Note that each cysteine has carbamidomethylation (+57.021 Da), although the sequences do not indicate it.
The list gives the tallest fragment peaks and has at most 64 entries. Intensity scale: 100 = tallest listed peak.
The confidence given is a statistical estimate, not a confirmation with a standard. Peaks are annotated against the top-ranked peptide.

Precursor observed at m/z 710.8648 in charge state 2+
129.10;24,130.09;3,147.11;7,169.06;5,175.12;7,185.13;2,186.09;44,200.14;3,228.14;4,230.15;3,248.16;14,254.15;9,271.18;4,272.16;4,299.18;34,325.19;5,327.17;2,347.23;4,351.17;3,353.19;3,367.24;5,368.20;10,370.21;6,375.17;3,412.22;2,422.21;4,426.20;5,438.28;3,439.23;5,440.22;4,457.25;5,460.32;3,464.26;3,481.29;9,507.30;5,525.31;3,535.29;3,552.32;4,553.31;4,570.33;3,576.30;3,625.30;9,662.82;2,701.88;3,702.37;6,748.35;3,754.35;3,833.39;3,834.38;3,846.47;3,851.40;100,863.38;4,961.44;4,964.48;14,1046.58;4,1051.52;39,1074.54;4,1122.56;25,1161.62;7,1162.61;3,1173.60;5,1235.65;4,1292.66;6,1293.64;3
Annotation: 175.12 y1 +R | 625.30 y5 | 754.35 y6 +E | 851.40 y7 +P | 426.20 y7^2+ | 964.48 y8 +L | 1051.52 y9 +S | 1122.56 y10 +A | 186.09 b2 +AN | 299.18 b3 +L | 370.21 b4 +A | 457.25 b5 +S | 570.33 b6 +L | 833.39 y7-H2O | 834.38 y7-NH3 | 169.06 b2-NH3 | 353.19 b4-NH3 | 439.23 b5-H2O | 440.22 b5-NH3 | 552.32 b6-H2O | 553.31 b6-NH3 | 271.18 a3 | 185.13 LA internal | 200.14 NL-CO internal | 228.14 NL internal | 254.15 LAS-H2O internal | 272.16 LAS internal
Rank 1: ANLASLPEGTYER 0.99
Modified residues: none | Elemental formula: C61H97N17O22 | Theoretical neutral mass: 1419.6994 Da | Mass error: +11.0 ppm | Intensity explained: 66% | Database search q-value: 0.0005 | Organism: Carnobacterium divergens | Measured neutral mass: 1419.715 Da | Residues the ladder does not order: A1-N2, G9-E12
Further peaks fit a co-eluting peptide: KMDSLEQELVTK [z=2] - 147.11 y1 | 248.16 y2 | 347.23 y3 | 375.17 b3 | 460.32 y4 | 846.47 y7 | 961.44 b8 | 1161.62 y10 | 1173.60 b10 | 1292.66 y11

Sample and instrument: Experimental condition: material: bacterial cells; medium: meat simulation medium; time: exponential growth phase. Proteins were cut into peptides with trypsin. Spectra were acquired by HCD fragmentation; the instrument was Q Exactive HF-X.